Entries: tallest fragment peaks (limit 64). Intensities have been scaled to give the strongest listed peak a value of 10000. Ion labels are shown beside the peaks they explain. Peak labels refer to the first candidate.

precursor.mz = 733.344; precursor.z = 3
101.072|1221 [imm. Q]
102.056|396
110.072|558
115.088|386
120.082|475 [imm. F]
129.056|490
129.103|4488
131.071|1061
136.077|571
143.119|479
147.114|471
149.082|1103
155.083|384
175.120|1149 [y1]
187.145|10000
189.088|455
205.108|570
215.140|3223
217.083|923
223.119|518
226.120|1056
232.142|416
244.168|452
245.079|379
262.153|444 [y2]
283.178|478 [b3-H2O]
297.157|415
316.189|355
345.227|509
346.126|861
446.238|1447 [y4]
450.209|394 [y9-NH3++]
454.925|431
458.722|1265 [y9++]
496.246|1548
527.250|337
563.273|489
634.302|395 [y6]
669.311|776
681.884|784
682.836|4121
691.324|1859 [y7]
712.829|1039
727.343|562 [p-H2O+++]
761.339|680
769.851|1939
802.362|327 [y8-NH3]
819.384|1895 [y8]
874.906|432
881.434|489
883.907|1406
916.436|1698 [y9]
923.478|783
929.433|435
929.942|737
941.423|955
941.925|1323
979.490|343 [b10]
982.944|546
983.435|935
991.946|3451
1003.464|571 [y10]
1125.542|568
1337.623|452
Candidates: {"KTAFGTSSAQTDSPQGGMPSSR": "90%"}
Calculated mass: 2197.0070 Da
Matched intensity: 21%
Bond coverage: 9 of 21
Taxon: Homo sapiens
Measured neutral mass: 2197.010 Da
Residues whose order the peaks leave open: K1-Q10, T11-D12, G17-M18, P19-S20

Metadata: In terms of species, the sample is from Homo sapiens. The study identifies chromatin-bound proteins interacting with ARID1A, BRG1 and estrogen receptor alpha in MCF7 breast cancer cells, and with estrogen receptor alpha in ER-positive patient-derived xenografts, using RIME (rapid immunoprecipitation mass spectrometry of endogenous proteins). IgG pull-downs serve as controls, and xenograft samples were quantified by TMT-multiplexed qPLEX-RIME. The sample: treatment: BRG1 immunoprecipitation; extract: chromatin-bound proteins (RIME); method: Q Exactive HF, data-dependent MS2, label-free. The peptides result from digestion with trypsin. The data were collected using HCD fragmentation.